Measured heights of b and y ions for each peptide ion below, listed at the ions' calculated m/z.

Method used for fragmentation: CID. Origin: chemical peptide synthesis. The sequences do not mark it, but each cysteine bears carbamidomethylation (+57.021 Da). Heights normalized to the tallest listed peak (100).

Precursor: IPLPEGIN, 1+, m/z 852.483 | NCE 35
[739.398, 16] y7;
[720.429, 52] b7;
[642.346, 21] y6;
[607.345, 27] b6;
[550.324, 9] b5;
[529.262, 100] y5;
[303.166, 2] y3

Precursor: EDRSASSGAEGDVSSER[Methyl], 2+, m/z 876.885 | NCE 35
[1564.636, 13] b16;
[1435.593, 3] b15;
[1352.592, 8] y14;
[1348.561, 2] b14;
[1265.560, 3] y13;
[1261.529, 4] b13;
[1194.523, 10] y12;
[1162.461, 72] b12;
[1107.491, 13] y11;
[1047.434, 3] b11;
[1020.459, 9] y10;
[990.412, 20] b10;
[963.438, 2] y9;
[892.401, 3] y8;
[861.370, 16] b9;
[812.364, 100] y16²⁺;
[790.333, 2] b8;
[782.822, 1] b16²⁺;
[763.358, 32] y7;
[754.850, 88] y15²⁺;
[733.311, 3] b7;
[718.300, 2] b15²⁺;
[706.337, 2] y6;
[676.800, 1] y14²⁺;
[646.279, 6] b6;
[633.284, 3] y13²⁺;
[631.268, 2] b13²⁺;
[597.765, 2] y12²⁺;
[591.310, 82] y5;
[581.734, 3] b12²⁺;
[559.247, 2] b5;
[492.241, 7] y4;
[488.210, 2] b4;
[405.209, 2] y3;
[401.178, 4] b3

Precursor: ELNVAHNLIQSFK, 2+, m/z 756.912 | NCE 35
[1366.711, 5] b12;
[1270.690, 5] y11;
[1219.643, 5] b11;
[1156.647, 12] y10;
[1132.611, 15] b10;
[1057.579, 88] y9;
[1004.552, 24] b9;
[986.542, 100] y8;
[891.468, 12] b8;
[849.483, 47] y7;
[778.384, 7] b7;
[735.440, 14] y6;
[692.391, 10] y12²⁺;
[664.341, 14] b6;
[635.849, 20] y11²⁺;
[622.356, 17] y5;
[610.325, 3] b11²⁺;
[578.827, 5] y10²⁺;
[529.293, 12] y9²⁺;
[527.282, 5] b5;
[509.272, 22] y4;
[493.775, 15] y8²⁺;
[456.245, 5] b4;
[381.213, 19] y3;
[357.177, 12] b3;
[294.181, 7] y2

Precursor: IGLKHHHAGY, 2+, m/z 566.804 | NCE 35
[962.495, 1] y8;
[849.411, 9] y7;
[823.469, 12] b7;
[721.316, 25] y6;
[686.410, 24] b6;
[584.258, 21] y5;
[549.351, 100] b5;
[510.262, 33] y9²⁺;
[481.751, 23] y8²⁺;
[476.267, 21] b9²⁺;
[447.756, 93] b8²⁺;
[447.199, 27] y4;
[425.209, 7] y7²⁺;
[412.292, 35] b4;
[310.140, 4] y3;
[284.197, 2] b3;
[275.179, 5] b5²⁺;
[239.103, 3] y2;
[182.081, 2] y1

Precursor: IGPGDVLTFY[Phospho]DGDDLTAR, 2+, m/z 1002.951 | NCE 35
[1830.783, 6] b17;
[1759.746, 5] b16;
[1737.737, 4] y15;
[1680.715, 5] y14;
[1658.699, 4] b15;
[1565.688, 27] y13;
[1545.615, 9] b14;
[1466.620, 61] y12;
[1430.588, 18] b13;
[1353.536, 100] y11;
[1315.561, 3] b12;
[1258.539, 28] b11;
[1252.488, 53] y10;
[1143.512, 8] b10;
[1105.420, 56] y9;
[946.409, 66] y17²⁺;
[917.898, 91] y16²⁺;
[900.483, 24] b9;
[869.372, 12] y15²⁺;
[862.390, 28] y8;
[840.861, 8] y14²⁺;
[783.348, 8] y13²⁺;
[753.414, 9] b8;
[747.363, 37] y7;
[733.814, 8] y12²⁺;
[690.342, 8] y6;
[677.272, 2] y11²⁺;
[652.366, 13] b7;
[626.748, 2] y10²⁺;
[575.315, 26] y5;
[553.214, 3] y9²⁺;
[539.282, 11] b6;
[460.288, 18] y4;
[440.214, 16] b5;
[347.204, 3] y3;
[325.187, 1] b4

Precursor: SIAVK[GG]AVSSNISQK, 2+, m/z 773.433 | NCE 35
[1399.754, 8] b13;
[1345.743, 4] y12;
[1274.706, 4] y11;
[1271.695, 5] b12;
[1184.663, 30] b11;
[1175.638, 37] y10;
[1071.579, 4] b10;
[957.536, 7] b9;
[933.500, 100] y9;
[870.504, 16] b8;
[862.463, 55] y8;
[783.472, 17] b7;
[763.394, 73] y7;
[700.381, 2] b13²⁺;
[684.404, 19] b6;
[676.362, 44] y6;
[673.375, 47] y12²⁺;
[637.857, 40] y11²⁺;
[613.367, 26] b5;
[589.330, 24] y5;
[588.323, 35] y10²⁺;
[536.293, 1] b10²⁺;
[475.287, 7] y4;
[467.254, 1] y9²⁺;
[371.229, 11] b4;
[362.203, 34] y3;
[275.171, 2] y2;
[272.160, 16] b3

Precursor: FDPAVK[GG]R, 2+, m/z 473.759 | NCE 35
[684.415, 21] y5;
[587.362, 4] y4;
[530.261, 3] b5;
[516.325, 5] y3;
[431.193, 1] b4;
[417.257, 6] y2;
[400.225, 3] y6²⁺;
[342.711, 100] y5²⁺;
[263.103, 8] b2